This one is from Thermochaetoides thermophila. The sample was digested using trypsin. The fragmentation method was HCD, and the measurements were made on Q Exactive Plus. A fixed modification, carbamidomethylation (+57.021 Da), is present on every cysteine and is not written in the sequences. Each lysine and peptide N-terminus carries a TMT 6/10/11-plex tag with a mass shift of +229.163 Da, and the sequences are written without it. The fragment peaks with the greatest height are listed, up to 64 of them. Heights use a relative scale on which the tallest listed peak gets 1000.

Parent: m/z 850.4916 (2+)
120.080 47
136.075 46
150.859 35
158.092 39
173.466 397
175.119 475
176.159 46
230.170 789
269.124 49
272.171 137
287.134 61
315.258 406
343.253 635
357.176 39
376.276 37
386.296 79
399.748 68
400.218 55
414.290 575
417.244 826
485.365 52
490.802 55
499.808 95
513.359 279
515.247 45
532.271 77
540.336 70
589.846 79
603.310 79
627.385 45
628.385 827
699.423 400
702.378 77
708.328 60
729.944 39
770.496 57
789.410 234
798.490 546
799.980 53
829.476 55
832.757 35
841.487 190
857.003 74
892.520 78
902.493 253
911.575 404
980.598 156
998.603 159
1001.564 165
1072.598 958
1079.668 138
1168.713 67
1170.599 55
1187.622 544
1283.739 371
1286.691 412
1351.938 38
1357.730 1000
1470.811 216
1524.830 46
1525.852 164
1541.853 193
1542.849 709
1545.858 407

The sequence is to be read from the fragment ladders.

Given a precursor m/z of 850.4916 and a charge of 2+, the neutral mass equals 1698.969 Da.

We read the y series from the C-terminus, starting from water plus a proton (19.018):
y1 175.119: +156.101 = R
y3 417.244: +242.125 = perhaps E + L/I (order unknown)
y4 532.271: +115.027 = D
y5 603.310: +71.039 = A
y6 702.378: +99.068 = V
y7 789.410: +87.032 = S
y8 902.493: +113.083 = L/I
y9 1001.564: +99.071 = V
y10 1072.598: +71.034 = A
y11 1187.622: +115.024 = D
y12 1286.691: +99.069 = V
y13 1357.730: +71.039 = A
Gap from the last y ion to MH+: 342.25 = L/I with the terminal +229.16

b ladder, read from the N-terminal end, beginning with a proton (1.007):
b1 343.253: +342.246 = L/I with the terminal +229.16
b2 414.290: +71.037 = A
b3 513.359: +99.069 = V
b4 628.385: +115.026 = D
b5 699.423: +71.038 = A
b6 798.490: +99.067 = V
b7 911.575: +113.085 = L/I
b8 998.603: +87.028 = S
b10 1168.713: +170.110 = perhaps A + V, or G + L/I (order unknown)
b11 1283.739: +115.026 = D
b13 1525.852: +242.113 = perhaps E + L/I, or N + Q (order unknown)
The gap from the last b ion to the whole peptide (MH+, less water) is 156.11, which corresponds to R

Reading, N- to C-terminus: LAVDAVLSVAD(242.113 Da)R (unresolved stretches are given as masses). Each L may be isoleucine.

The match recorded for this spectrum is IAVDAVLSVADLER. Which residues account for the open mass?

The gap of 242.113 is LE, calculated 242.127.
Peptide mass: 1698.972 Da (calculated).

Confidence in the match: firm
Matched peaks: 175.119 y1+ | 417.244 y3+ | 532.271 y4+ | 603.310 y5+ | 702.378 y6+ | 789.410 y7+ | 902.493 y8+ | 1001.564 y9+ | 1072.598 y10+ | 1187.622 y11+ | 1286.691 y12+ | 1357.730 y13+ | 343.253 b1+ | 414.290 b2+ | 513.359 b3+ | 628.385 b4+ | 699.423 b5+ | 798.490 b6+ | 911.575 b7+ | 998.603 b8+ | 1168.713 b10+ | 1283.739 b11+ | 1525.852 b13+ | 158.092 y1-NH3+ | 287.134 y2-NH3+ | 400.218 y3-NH3+ | 515.247 y4-NH3+ | 1170.599 y11-NH3+ | 980.598 b8-H2O+ | 1079.668 b9-H2O+ | 315.258 a1+ | 386.296 a2+ | 485.365 a3+ | 770.496 a6+ | 841.487 prec-H2O++ | 357.176 int(AVDA) | 230.170 tag ion